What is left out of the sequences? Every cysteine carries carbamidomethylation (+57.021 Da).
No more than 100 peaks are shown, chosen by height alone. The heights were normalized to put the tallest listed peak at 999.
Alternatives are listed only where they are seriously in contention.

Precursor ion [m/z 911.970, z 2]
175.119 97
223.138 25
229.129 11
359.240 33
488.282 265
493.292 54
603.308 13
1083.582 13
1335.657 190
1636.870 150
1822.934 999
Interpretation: ADFFEIDRLIDELAR (0.90)
PTMs: none
Monoisotopic mass: 1821.9261 Da
Matched intensity: 99%
Cleavages seen: 6 of 14
Species: Nitrososphaera viennensis
Measured neutral mass: 1821.925 Da
Order taken from the database: A1-D2, F3-D7, R8-I10, L13-A14
Fragment matches:
* 175.119 = y1
* 229.129 = y2-NH3
* 359.240 = y3
* 488.282 = y4
* 493.292 = y8^2
* 603.308 = y5
* 1083.582 = y9-NH3
* 1335.657 = b11
* 1636.870 = y13
* 1822.934 = prec

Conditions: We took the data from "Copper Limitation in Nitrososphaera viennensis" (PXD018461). Sample origin: Nitrososphaera viennensis EN76. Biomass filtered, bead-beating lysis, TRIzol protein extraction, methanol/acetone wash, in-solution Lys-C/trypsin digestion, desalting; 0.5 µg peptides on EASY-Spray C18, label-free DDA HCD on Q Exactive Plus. Experimental condition: strain: EN76; material: cells; treatment: copper limitation (TETA chelator); time: 13 days; extract: TRIzol protein extract. The peptides result from digestion with trypsin. Measured on Q Exactive Plus. Fragment m/z values are singly charged equivalents where a charge could be assigned, and as recorded otherwise.